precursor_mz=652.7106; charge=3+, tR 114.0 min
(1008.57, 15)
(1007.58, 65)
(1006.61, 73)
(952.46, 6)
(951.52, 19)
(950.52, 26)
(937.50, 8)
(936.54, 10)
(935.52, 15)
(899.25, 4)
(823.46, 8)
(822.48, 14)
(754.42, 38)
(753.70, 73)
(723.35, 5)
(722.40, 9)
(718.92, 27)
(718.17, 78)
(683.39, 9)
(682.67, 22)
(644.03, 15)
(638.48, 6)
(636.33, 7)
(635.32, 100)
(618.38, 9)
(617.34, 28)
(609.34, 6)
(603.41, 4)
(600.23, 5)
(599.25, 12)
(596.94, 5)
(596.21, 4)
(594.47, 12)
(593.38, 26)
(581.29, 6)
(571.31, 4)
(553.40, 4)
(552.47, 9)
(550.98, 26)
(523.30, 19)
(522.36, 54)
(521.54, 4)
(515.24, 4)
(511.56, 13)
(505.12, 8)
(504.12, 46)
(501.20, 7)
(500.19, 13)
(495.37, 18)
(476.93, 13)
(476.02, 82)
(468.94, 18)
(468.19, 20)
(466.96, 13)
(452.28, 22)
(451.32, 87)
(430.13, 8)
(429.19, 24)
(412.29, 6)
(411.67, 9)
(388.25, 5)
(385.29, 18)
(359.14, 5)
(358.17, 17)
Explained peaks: 451.32 -> y(1), 522.36 -> y(2), 593.38 -> y(3), 722.40 -> y(4), 950.52 -> y(6), 476.02 -> y(6)++, 511.56 -> y(7)++, 603.41 -> y(9)++, 638.48 -> b(3), 822.48 -> b(5), 935.52 -> b(6), 468.19 -> b(6)++, 1006.61 -> b(7), 504.12 -> b(7)++, 552.47 -> b(8)++, 682.67 -> b(10)++, 718.17 -> b(11)++, 753.70 -> b(12)++, 495.37 -> a(2), 594.47 -> y(3) 13C, 723.35 -> y(4) 13C, 823.46 -> b(5) 13C, 936.54 -> b(6) 13C, 951.52 -> y(6) 13C
Proposed peptides:
* (tmtpro)-FADIALAPMEAAK(tmtpro) - 99%
Formula: C77[13C]14H148N16[15N]4O24S
Calculated mass: 1955.1047 Da
Precursor error: +2.7 ppm
Matched intensity: 54%
Cleavages seen: 10 of 12
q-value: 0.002
From protein: Solute carrier family 25 member 3 (Slc25a3, P16036)
Protein positions: 169-181

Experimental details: The sample was sourced from Rattus norvegicus. Recorded for this sample: strain: Sprague Dawley; material: supraoptic nucleus (neuronal cell bodies); group: treatments mixed within TMT plex: control and 48 h water deprivation; fraction: 13. The protease here was trypsin. The instrument was Orbitrap Fusion Lumos, and the fragmentation method was CID. Fragment masses are of low resolution, good to about 0.5 m/z.